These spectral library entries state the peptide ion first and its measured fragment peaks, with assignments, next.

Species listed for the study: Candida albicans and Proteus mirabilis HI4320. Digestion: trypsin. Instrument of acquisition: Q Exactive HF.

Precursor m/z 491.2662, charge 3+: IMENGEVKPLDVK
120.081(0.288)
124.112(0.189)
129.102(1.000) y1-18
129.113(0.076)
130.086(0.511) y1-17
134.059(0.039)
136.062(0.281)
136.076(0.185)
138.055(0.047)
139.051(0.048)
141.066(0.045)
144.066(0.116)
147.113(0.721) y1
152.057(0.398)
153.040(0.046)
158.093(0.060)
169.061(0.053)
169.134(0.959)
170.063(0.075)
172.072(0.052)
172.116(0.094)
173.129(0.089)
175.119(0.208)
183.112(0.058)
183.150(0.117)
186.089(0.052)
187.072(0.107)
187.144(0.048)
188.074(0.161)
189.087(0.058)
199.073(0.051)
201.123(0.078)
204.136(0.062)
211.145(0.086)
217.137(0.437) a2
226.082(0.111)
228.171(0.177) y2-18
231.655(0.047)
233.094(0.193)
245.132(0.075) b2
246.181(0.695) y2
247.109(0.047)
261.091(0.140)
283.104(0.091) ENG-18 internal
284.089(0.053)
301.115(0.200) ENG internal
326.172(0.355) PLD internal
361.208(0.117) y3
367.122(0.080)
395.118(0.080)
397.245(0.089)
412.148(0.102)
413.132(0.042)
425.241(0.151) PLDV internal
430.155(0.071) ENGE internal
432.161(0.052)
454.267(0.155) EVKP internal
553.334(0.140) y5-18
571.345(0.543) y5
579.337(0.046)
689.381(0.054)
699.440(0.119) y6
714.942(0.043)
755.378(0.078)
761.419(0.052)
786.522(0.047)
984.569(0.046) y9
Conf.: very strong, 99%

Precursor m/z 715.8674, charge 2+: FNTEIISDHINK
120.081(1.000) imm(F)
129.066(0.041)
129.103(0.198) y1-18
130.087(0.114) y1-17
136.076(0.780)
147.113(0.180) y1
156.078(0.049)
158.094(0.040)
166.061(0.051)
173.128(0.127)
175.087(0.055)
175.119(0.062)
183.113(0.042)
186.089(0.044)
187.072(0.050)
197.128(0.056)
198.088(0.064)
199.181(0.037)
200.104(0.045)
201.124(0.059)
203.103(0.064)
213.087(0.063)
215.139(0.052)
216.098(0.155)
217.097(0.340)
221.092(0.070)
223.156(0.059)
226.120(0.037)
227.175(0.046)
231.098(0.181)
234.125(0.092) a2
237.134(0.061)
242.151(0.062)
245.092(0.199) b2-17
249.160(0.414)
251.149(0.091)
253.094(0.055)
258.144(0.097)
261.156(0.195) y2
262.119(0.466) b2
277.155(0.079)
289.097(0.051)
294.181(0.109)
301.114(0.040)
311.171(0.042)
322.116(0.060) SDH-18 internal
327.130(0.048)
328.125(0.060)
329.183(0.044)
334.176(0.043)
340.125(0.201) SDH internal
344.181(0.056) TEI internal
345.155(0.148) b3-18
350.135(0.041)
360.133(0.104)
363.166(0.129) b3
366.177(0.061) DHI internal
372.149(0.036)
374.238(0.096) y3
382.209(0.054)
403.164(0.044)
425.216(0.204)
429.178(0.042)
431.163(0.055)
435.197(0.043)
447.188(0.052)
453.209(0.273) ISDH internal
457.175(0.046)
474.195(0.083) b4-18
475.182(0.085) b4-17
491.176(0.038)
492.209(0.052) b4
493.291(0.036) y4-18
496.258(0.126)
511.300(0.234) y4
538.299(0.123)
566.293(0.220)
607.295(0.050)
624.321(0.035)
626.324(0.066) y5
679.375(0.053)
680.341(0.057)
695.340(0.070)
713.359(0.249) y6
733.386(0.049)
784.344(0.138)
796.381(0.057)
808.424(0.054) y7-18
826.446(0.276) y7
855.389(0.070)
909.465(0.034)
918.465(0.196)
939.529(0.154) y8
940.520(0.068)
969.425(0.077)
1031.543(0.064)
1068.568(0.071) y9
1102.582(0.066)
1155.495(0.126)
1169.628(0.088) y10
Conf.: very strong, 99%

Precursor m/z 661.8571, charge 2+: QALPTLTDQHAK
127.087(0.205)
129.102(0.262) y1-18
130.087(0.113) y1-17
136.075(0.237)
143.118(0.143)
147.113(0.199) y1
154.097(0.300)
155.081(0.594)
155.117(0.149)
157.133(0.063)
158.092(0.073)
159.076(0.069)
171.113(0.979)
171.129(0.065)
172.107(0.597) a2
175.119(0.420)
181.096(0.177)
182.092(0.741) b2-18
183.077(0.161) b2-17
183.113(0.066)
183.149(0.073)
185.128(0.127)
186.124(0.086)
187.145(0.075)
197.128(0.081)
199.107(0.763)
200.102(0.805) b2
204.134(0.138)
209.103(0.151)
215.140(0.082)
216.098(0.097)
218.150(0.123) y2
219.116(0.223)
223.107(0.153)
235.144(0.089)
242.149(0.121)
247.110(0.136)
249.098(0.086)
250.154(0.338)
251.101(0.065)
266.124(0.069)
268.165(0.083)
275.172(0.072)
284.196(0.083)
291.164(0.139)
294.181(0.105) LPT-18 internal
295.177(0.251) b3-18
296.159(0.453) b3-17
302.839(0.075)
304.161(1.000)
311.170(0.071)
312.190(0.129) LPT internal
313.187(0.767) b3
318.147(0.135)
320.137(0.074)
337.159(0.072) QHA internal
355.207(0.313) y3
360.191(0.081)
368.228(0.084)
378.198(0.308)
395.226(0.074)
403.200(0.072)
416.215(0.083)
418.205(0.168)
419.188(0.089)
465.255(0.148) y4-18
466.242(0.226) y4-17
477.266(0.110)
483.266(0.244) y4
528.267(0.099) PTLTD internal
533.233(0.132)
553.238(0.100)
592.310(0.253)
598.293(0.139) y5
610.340(0.363)
638.314(0.075)
656.320(0.106) PTLTDQ internal
699.339(0.308) y6
725.367(0.167)
732.335(0.073)
733.312(0.430)
765.386(0.144)
793.386(0.187)
796.402(0.117)
812.424(0.300) y7
832.380(0.333)
864.423(0.157)
895.463(0.060) y8-18
910.449(0.107)
913.476(0.195) y8
950.493(0.063) b9-18
992.515(0.099) y9-18
994.477(0.073)
995.451(0.178)
1010.527(0.722) y9
1011.517(0.485)
1012.498(0.106)
1082.473(0.118)
1124.580(0.085)
1210.526(0.100)
Conf.: very strong, 99%

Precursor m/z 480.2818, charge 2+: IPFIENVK
120.081(1.000) imm(F)
129.102(0.793) y1-18
130.086(0.444) y1-17
136.076(0.464)
146.213(0.149)
147.113(0.737) y1
156.076(0.174)
168.097(0.154)
169.134(0.178)
175.118(0.298)
183.147(0.216) a2
211.142(0.191) b2
215.137(0.208) IE-28 internal
217.133(0.974) PF-28 internal
219.146(0.144)
223.158(0.173)
243.133(0.183) IE internal
244.095(0.235) EN internal
245.128(0.623) PF internal
302.827(0.457)
329.151(0.174)
357.175(0.265) IEN internal
358.214(0.202) b3
360.222(0.312) y3
489.267(0.269) y4
602.349(0.658) y5
749.419(0.735) y6
Conf.: very strong, 99%

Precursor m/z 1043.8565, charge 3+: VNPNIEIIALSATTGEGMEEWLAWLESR
120.082(0.205)
136.076(0.155)
159.091(0.430) imm(W)
175.119(0.308) y1
208.520(0.110)
211.144(0.127)
212.104(0.525) NP internal
213.087(0.163)
213.161(0.140)
214.118(0.190) b2
215.139(0.254) IE-28 internal
242.114(0.137)
243.134(0.535) IE internal
258.122(0.141) AW internal
262.151(0.764) y2
302.798(0.181)
313.400(0.114)
325.186(0.379) PNI internal
338.206(0.138) IEI-18 internal
356.217(0.179) IEI internal
391.194(0.449) y3
425.221(0.133) b4
426.238(0.147)
454.231(0.579) PNIE internal
504.276(0.774) y4
551.249(0.131)
557.315(0.111)
567.310(0.284) PNIEI internal
680.398(0.169) PNIEII internal
690.358(0.661) y5
751.433(0.189)
761.393(1.000) y6
780.434(0.163) b7
781.419(0.132)
874.475(0.337) y7
934.491(0.161)
1060.550(0.306) y8
1061.576(0.147)
1189.589(0.231) y9
1318.635(0.281) y10
1449.664(0.164) y11
1506.701(0.255) y12
1508.682(0.123)
1992.685(0.136)
2621.350(0.135)
Conf.: very strong, 99%